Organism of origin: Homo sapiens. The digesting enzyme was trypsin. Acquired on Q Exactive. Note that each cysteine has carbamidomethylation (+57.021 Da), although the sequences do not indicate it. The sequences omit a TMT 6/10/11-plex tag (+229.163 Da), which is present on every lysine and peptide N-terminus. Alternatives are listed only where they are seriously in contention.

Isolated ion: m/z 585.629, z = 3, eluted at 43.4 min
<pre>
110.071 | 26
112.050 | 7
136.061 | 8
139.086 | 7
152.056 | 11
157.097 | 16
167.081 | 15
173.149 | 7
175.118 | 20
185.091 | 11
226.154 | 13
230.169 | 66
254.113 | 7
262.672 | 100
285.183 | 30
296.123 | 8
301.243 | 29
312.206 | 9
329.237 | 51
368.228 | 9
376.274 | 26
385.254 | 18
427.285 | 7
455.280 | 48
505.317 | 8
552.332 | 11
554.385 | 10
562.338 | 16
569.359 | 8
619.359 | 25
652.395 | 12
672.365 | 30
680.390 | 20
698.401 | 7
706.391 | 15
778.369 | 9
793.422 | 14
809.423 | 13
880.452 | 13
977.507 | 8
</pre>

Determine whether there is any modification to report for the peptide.
Yes. To be listed: phosphorylation on S3.

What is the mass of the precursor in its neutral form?
The expression (m/z − 1.00728) × 3 evaluates to 1753.865 Da.

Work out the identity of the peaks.
y1 +K = 376.274, y2 +E = 505.317, y3 +G = 562.338, y4 +G = 619.359, y5 +S = 706.391, y6 +S = 793.422, y7 +S = 880.452, y8 +P = 977.507, b1 +V = 329.237, b5 = 778.369, b3-H3PO4 = 455.280, b4-H3PO4 = 552.332, b5-H3PO4 = 680.390, a1 = 301.243, tag ion = 230.169

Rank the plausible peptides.
VGS[Phospho]PQPSSSGGEK (prob. 0.99)

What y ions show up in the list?
y1, y2, y3, y4, y5, y6, y7 and y8.

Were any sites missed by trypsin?
Count: 0.